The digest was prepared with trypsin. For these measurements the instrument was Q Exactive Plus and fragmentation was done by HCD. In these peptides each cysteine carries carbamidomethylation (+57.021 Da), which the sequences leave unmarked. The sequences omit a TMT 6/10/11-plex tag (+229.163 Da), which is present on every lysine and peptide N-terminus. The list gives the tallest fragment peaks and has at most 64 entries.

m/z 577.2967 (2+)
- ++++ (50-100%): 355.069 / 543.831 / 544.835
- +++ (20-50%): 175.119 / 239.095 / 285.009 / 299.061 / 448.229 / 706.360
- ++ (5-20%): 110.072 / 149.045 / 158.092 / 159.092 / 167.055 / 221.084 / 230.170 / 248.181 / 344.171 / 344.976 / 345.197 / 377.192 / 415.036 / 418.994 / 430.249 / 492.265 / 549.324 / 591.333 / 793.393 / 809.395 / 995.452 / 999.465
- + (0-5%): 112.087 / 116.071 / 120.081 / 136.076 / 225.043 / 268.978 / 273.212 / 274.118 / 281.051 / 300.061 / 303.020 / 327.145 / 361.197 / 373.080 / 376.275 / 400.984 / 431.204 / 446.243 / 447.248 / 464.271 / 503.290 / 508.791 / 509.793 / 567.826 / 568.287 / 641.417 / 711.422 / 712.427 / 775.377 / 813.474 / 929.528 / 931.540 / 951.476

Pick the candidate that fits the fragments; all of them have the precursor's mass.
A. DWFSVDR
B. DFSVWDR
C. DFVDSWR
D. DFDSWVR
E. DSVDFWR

DFVDSWR, option C. The b and y ions that match come to 3 for A, 4 for B, 9 for C, 4 for D and 5 for E.

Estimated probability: 0.99
Labelled peaks: {"imm. R-NH3": 112.087, "imm. F": 120.081, "y1-NH3": 158.092, "imm. W": 159.092, "y1": 175.119, "whole tag": 230.170, "y2-NH3": 344.171, "b1": 345.197, "y2": 361.197, "y3-NH3": 431.204, "y3": 448.229, "a2": 464.271, "b2": 492.265, "prec-H2O^2": 568.287, "b3": 591.333, "b4": 706.360, "b5-H2O": 775.377, "b5": 793.393, "y6": 809.395}